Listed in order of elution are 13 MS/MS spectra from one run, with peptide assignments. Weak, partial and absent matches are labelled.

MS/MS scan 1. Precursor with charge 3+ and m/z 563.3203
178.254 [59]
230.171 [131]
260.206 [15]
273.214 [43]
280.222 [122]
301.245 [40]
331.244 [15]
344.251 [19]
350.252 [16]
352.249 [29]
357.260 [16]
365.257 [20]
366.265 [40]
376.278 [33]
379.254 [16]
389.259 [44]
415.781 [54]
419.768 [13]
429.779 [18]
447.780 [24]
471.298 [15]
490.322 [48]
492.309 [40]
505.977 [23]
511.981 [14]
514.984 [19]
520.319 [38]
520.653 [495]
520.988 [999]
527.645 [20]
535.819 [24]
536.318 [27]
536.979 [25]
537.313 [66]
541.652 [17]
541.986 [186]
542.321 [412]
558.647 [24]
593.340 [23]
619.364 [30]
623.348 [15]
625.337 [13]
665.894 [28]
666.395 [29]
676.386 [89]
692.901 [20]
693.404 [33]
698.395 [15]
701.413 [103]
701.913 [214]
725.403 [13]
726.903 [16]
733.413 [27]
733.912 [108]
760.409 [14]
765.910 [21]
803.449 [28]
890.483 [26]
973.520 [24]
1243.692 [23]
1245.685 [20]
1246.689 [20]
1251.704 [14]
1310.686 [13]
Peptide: no confident match

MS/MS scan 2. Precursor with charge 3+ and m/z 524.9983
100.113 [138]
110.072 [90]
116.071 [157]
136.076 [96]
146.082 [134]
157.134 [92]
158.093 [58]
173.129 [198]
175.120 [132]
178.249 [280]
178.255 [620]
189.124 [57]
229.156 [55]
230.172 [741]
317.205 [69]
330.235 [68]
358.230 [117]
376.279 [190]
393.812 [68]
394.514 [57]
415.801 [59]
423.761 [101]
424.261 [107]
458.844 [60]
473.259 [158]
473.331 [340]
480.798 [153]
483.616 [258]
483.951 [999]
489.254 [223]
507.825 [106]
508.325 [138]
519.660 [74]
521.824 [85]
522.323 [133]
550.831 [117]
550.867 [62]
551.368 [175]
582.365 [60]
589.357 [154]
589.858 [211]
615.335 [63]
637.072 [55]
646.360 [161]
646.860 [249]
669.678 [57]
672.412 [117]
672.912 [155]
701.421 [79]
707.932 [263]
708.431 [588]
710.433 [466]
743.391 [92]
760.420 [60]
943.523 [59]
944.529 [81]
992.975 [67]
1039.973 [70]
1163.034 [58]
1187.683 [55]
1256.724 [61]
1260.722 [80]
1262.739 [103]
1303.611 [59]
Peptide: (tmt)-QDAAQK(tmt)PK(tmt) (90%)
Modifications: a TMT 6/10/11-plex tag on the N-terminus, a TMT 6/10/11-plex tag on K6 and a TMT 6/10/11-plex tag on K8
Precursor error: +8.1 ppm
Share of listed intensity explained: 20%
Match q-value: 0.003
Protein's organism: Desulfitobacterium hafniense
Fragment annotation: tag ion at 230.17, y2 at 473.33, y1 at 376.28, b2 at 473.26, b1 at 358.23, b6^2 at 550.83, b5 at 743.39, a1 at 330.24, b4 at 615.34, y6^2 at 550.87, y3^2 at 415.80

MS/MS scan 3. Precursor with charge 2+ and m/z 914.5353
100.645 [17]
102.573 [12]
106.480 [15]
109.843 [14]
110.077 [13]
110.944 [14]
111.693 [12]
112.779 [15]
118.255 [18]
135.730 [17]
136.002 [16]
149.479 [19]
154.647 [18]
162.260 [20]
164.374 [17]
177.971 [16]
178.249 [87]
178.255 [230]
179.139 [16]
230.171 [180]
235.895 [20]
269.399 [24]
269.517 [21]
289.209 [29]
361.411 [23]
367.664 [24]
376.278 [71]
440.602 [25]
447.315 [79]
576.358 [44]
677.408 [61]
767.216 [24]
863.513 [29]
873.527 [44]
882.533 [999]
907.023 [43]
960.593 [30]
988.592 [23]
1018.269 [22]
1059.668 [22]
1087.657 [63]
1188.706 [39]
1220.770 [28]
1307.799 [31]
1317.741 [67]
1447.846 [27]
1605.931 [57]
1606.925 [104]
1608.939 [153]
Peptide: (tmt)-SGM(ox)SK(tmt)SVTEAK(tmt) (90%)
Modifications: a TMT 6/10/11-plex tag on the N-terminus, oxidation on M3, a TMT 6/10/11-plex tag on K5 and a TMT 6/10/11-plex tag on K11
Precursor error: +9.8 ppm
Share of listed intensity explained: 58%
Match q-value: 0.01
Protein's organism: Desulfitobacterium hafniense
Fragment annotation: parent-64^2 at 882.53, tag ion at 230.17, y2 at 447.32, y1 at 376.28, b9-64 at 1317.74, b7-64 at 1087.66, y4 at 677.41, y3 at 576.36, b8-64 at 1188.71, y8 at 1307.80, y6 at 863.51, a1 at 289.21, y7 at 1220.77, b6-64 at 988.59

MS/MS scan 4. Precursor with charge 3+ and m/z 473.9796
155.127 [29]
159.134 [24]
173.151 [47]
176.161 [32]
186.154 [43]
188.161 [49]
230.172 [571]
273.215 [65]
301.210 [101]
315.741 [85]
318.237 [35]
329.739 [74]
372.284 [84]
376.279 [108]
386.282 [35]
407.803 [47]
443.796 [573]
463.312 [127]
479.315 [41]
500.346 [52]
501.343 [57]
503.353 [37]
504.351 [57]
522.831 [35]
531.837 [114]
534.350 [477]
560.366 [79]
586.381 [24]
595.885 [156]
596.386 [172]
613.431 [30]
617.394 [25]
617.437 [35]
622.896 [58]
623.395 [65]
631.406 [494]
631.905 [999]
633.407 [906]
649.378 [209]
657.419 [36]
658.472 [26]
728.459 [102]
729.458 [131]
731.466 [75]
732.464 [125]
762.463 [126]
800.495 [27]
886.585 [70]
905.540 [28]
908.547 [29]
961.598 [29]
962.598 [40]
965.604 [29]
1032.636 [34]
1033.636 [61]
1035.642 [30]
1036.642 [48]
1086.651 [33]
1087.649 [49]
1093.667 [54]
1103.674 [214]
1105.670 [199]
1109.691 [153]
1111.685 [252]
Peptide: (tmt)-AK(tmt)IDASK(tmt) (95%)
Modifications: a TMT 6/10/11-plex tag on the N-terminus, a TMT 6/10/11-plex tag on K2 and a TMT 6/10/11-plex tag on K7
Precursor error: +7.3 ppm
Share of listed intensity explained: 34%
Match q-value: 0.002
Protein's organism: Desulfitobacterium hafniense
Fragment annotation: b4^2 at 443.80, tag ion at 230.17, y3 at 534.35, y4 at 649.38, y2 at 463.31, y5 at 762.46, y1 at 376.28, b1 at 301.21, y6^2 at 560.37, b2^2 at 329.74, b4 at 886.59, a1 at 273.22, b5^2 at 479.32, int(K(tmt)IDA) at 657.42, b3^2 at 386.28, b6^2 at 522.83, b2 at 658.47, int(K(tmt)ID) at 586.38

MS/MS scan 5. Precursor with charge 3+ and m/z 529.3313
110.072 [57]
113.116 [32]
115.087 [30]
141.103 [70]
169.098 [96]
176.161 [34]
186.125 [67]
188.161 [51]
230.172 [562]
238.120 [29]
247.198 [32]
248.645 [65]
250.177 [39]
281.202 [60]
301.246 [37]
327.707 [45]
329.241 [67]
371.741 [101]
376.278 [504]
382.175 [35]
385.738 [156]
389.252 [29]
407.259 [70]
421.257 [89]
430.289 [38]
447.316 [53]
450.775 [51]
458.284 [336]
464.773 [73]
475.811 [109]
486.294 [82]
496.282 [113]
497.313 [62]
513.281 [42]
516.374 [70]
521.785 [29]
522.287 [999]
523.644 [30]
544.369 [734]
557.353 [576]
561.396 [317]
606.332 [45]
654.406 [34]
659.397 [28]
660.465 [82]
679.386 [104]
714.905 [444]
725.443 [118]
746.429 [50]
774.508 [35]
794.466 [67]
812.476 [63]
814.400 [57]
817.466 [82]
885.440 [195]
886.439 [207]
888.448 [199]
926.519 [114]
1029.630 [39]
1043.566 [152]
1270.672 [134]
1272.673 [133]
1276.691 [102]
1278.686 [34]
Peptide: unknown

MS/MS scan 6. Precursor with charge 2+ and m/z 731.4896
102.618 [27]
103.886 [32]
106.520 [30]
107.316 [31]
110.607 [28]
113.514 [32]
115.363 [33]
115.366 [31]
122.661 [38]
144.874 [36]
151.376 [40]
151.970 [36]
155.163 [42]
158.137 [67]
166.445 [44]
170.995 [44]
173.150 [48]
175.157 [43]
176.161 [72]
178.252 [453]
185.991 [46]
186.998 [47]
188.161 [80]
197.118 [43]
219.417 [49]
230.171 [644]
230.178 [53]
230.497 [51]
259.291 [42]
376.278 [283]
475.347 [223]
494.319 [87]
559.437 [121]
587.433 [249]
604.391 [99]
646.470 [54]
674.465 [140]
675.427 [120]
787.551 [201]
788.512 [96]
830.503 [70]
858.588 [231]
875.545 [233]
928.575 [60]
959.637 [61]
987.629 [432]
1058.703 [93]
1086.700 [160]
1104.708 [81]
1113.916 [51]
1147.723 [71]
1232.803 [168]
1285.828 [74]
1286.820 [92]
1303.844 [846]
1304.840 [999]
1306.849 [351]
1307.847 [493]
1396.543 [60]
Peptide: (tmt)-K(tmt)SLAEVK(tmt) (85%)
Modifications: a TMT 6/10/11-plex tag on the N-terminus, a TMT 6/10/11-plex tag on K1 and a TMT 6/10/11-plex tag on K7
Precursor error: +7.6 ppm
Share of listed intensity explained: 41%
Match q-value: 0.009
Protein's organism: Desulfitobacterium hafniense
Fragment annotation: tag ion at 230.17, b5 at 987.63, y1 at 376.28, b1 at 587.43, y6 at 875.55, b4 at 858.59, y2 at 475.35, b3 at 787.55, b6 at 1086.70, b2 at 674.47, a1 at 559.44, y4 at 675.43, y3 at 604.39, y5 at 788.51, a6 at 1058.70, b5^2 at 494.32, a5 at 959.64, a2 at 646.47

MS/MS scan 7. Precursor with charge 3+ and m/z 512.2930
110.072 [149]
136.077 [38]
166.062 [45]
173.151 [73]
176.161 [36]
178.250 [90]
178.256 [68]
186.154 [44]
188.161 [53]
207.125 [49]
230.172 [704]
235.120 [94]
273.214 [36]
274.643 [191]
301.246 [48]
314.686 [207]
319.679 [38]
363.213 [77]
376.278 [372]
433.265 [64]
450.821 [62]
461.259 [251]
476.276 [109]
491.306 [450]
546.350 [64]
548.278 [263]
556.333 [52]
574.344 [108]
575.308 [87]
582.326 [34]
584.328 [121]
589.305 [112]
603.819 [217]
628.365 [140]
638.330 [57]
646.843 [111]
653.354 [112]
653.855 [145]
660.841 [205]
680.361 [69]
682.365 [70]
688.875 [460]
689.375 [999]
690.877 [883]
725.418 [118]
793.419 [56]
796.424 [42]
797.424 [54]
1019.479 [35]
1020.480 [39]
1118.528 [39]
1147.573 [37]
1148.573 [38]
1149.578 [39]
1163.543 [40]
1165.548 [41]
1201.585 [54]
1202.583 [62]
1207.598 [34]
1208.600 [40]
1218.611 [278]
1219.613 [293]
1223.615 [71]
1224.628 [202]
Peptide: no confident match

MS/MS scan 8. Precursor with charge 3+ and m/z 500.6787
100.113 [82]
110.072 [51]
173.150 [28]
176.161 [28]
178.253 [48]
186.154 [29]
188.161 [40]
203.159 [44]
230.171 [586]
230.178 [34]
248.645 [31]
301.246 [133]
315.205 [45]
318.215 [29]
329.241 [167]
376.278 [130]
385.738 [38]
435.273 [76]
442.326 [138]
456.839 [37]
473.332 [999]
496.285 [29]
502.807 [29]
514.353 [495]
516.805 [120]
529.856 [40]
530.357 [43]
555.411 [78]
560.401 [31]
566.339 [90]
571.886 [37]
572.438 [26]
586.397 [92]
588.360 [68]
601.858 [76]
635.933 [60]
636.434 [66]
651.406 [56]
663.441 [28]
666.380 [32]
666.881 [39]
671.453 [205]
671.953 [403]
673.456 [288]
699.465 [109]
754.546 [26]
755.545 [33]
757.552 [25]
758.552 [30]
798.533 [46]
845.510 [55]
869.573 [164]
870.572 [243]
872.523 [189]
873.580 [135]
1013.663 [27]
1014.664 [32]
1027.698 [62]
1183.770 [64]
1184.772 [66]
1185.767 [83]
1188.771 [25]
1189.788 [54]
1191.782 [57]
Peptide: (tmt)-VLLK(tmt)DPK(tmt) (90%)
Modifications: a TMT 6/10/11-plex tag on the N-terminus, a TMT 6/10/11-plex tag on K4 and a TMT 6/10/11-plex tag on K7
Precursor error: +5.8 ppm
Share of listed intensity explained: 47%
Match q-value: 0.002
Protein's organism: Desulfitobacterium hafniense
Fragment annotation: y2 at 473.33, tag ion at 230.17, b5^2 at 514.35, b1 at 329.24, b2 at 442.33, a1 at 301.25, y1 at 376.28, int(LLK(tmt)D) at 699.47, y6^2 at 586.40, b3 at 555.41, y3 at 588.36, b5 at 1027.70, y5^2+i at 530.36, y5^2 at 529.86, b4^2 at 456.84

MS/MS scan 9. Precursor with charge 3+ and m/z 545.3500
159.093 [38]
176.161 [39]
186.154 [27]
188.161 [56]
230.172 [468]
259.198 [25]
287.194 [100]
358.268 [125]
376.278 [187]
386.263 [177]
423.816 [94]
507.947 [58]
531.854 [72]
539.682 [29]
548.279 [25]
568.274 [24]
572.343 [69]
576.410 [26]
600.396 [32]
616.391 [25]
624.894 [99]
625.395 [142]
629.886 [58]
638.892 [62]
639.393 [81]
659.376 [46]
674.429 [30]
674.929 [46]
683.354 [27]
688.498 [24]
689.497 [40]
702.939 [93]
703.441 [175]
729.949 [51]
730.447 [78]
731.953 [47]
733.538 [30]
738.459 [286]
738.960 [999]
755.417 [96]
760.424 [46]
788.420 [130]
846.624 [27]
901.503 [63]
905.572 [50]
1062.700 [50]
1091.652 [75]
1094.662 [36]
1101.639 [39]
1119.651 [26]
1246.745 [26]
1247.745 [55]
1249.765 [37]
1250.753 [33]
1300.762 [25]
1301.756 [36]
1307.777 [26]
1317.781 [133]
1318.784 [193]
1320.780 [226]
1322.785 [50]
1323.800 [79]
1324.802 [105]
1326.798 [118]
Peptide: (tmt)-GVWSELK(tmt)K(tmt) (95%)
Modifications: a TMT 6/10/11-plex tag on the N-terminus, a TMT 6/10/11-plex tag on K7 and a TMT 6/10/11-plex tag on K8
Precursor error: +6.7 ppm
Share of listed intensity explained: 37%
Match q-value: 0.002
Protein's organism: Desulfitobacterium hafniense
Fragment annotation: tag ion at 230.17, y1 at 376.28, b2 at 386.26, y6^2+i at 625.40, b5 at 788.42, a2 at 358.27, b1 at 287.19, y6^2 at 624.89, y3^2 at 423.82, y5^2 at 531.85, b3 at 572.34, b6 at 901.50, b7^2 at 629.89, y5 at 1062.70, a5 at 760.42, y7^2+i at 674.93, b4 at 659.38, immonium W at 159.09, int(ELK(tmt)) at 600.40, y7^2 at 674.43, y2 at 733.54, y3 at 846.62, a1 at 259.20

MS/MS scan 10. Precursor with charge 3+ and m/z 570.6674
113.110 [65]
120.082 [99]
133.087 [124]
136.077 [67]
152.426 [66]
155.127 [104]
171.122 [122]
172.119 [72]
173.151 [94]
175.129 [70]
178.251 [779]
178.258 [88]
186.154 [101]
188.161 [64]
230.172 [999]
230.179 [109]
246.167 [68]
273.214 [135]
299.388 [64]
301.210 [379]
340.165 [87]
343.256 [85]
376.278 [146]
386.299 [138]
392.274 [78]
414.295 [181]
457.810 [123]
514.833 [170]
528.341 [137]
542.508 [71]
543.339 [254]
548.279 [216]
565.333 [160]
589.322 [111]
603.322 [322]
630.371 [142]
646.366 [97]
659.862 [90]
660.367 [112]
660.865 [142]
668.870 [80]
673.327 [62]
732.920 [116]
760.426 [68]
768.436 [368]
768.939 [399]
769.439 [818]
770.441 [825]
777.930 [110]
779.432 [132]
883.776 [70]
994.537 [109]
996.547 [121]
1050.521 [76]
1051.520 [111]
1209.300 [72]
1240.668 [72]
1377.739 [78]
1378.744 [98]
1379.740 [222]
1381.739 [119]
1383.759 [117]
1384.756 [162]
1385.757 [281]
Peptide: no confident match

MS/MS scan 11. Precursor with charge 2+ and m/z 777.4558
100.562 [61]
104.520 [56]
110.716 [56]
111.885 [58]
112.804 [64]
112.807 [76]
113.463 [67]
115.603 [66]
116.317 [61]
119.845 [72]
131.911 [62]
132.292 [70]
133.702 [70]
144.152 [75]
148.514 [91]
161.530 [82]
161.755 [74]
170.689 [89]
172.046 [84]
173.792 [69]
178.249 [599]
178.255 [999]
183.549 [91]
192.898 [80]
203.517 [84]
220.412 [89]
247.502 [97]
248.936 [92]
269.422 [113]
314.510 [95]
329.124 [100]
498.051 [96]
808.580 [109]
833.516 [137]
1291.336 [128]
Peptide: unidentified

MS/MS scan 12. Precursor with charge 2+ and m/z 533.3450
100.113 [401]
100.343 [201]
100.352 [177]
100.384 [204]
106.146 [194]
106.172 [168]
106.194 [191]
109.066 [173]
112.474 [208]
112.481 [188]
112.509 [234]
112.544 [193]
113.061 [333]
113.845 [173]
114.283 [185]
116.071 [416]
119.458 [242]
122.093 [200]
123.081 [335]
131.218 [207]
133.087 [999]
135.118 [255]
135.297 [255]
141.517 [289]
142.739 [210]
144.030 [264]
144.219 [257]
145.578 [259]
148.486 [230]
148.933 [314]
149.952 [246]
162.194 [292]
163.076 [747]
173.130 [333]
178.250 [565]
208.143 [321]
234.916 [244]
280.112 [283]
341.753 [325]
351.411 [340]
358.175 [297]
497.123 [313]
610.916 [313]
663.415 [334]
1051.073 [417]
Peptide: no reliable match

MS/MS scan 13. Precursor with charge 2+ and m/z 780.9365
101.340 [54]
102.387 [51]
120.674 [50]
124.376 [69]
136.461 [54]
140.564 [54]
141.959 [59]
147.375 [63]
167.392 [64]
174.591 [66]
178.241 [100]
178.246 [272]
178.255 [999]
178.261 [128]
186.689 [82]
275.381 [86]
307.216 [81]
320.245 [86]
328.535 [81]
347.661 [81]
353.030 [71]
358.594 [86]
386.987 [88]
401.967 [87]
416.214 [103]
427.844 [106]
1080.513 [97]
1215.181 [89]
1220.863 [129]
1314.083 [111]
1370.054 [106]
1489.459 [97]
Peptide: no confident match

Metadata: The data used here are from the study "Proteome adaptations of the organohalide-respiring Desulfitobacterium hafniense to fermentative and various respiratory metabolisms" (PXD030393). Sample species: Desulfitobacterium hafniense DCB-2. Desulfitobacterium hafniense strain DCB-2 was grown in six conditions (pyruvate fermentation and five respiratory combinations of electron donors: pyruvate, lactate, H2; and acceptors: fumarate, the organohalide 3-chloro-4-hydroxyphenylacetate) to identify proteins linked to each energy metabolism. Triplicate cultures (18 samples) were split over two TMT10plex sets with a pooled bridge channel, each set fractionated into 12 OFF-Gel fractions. Conditions of this sample: strain: DCB-2; material: cells; extract: OFF-Gel peptide fraction; fraction: 11. Enzymatic digestion was performed using trypsin. The spectra come from Orbitrap Fusion Lumos, and fragmentation was by HCD.